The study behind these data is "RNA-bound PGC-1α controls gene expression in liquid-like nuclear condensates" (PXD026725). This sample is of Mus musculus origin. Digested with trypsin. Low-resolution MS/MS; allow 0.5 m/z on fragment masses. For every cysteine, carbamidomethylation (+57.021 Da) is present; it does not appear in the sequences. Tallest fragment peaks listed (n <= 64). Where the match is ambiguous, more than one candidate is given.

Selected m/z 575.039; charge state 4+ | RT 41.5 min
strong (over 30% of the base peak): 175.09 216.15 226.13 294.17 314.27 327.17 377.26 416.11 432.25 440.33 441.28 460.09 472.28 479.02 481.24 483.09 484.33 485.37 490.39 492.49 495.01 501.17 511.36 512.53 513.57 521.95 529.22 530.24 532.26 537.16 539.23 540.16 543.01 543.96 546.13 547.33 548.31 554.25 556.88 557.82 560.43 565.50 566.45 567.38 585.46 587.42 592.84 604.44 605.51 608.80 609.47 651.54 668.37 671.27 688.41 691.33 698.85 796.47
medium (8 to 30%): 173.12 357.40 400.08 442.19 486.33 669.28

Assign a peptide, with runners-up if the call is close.
1. SKAELSEEKVDPTSQNLFM[+15.9949]K | confident, 99%

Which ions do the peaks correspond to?
m/z 216.15: b2
m/z 294.17: y2
m/z 416.11: b4
m/z 441.28: y3
m/z 529.22: b5
m/z 554.25: y4
m/z 608.80: b11^2
m/z 668.37: y5
m/z 796.47: y6

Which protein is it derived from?
SH3 and PX domain-containing protein 2B (Sh3pxd2b, A2AAY5), residues 615 to 634.

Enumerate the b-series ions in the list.
b2, b4, b5 and b11.

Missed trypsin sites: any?
The missed-cleavage count is 2, with no cut after K2 and K9.

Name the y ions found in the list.
y2, y3, y4, y5 and y6.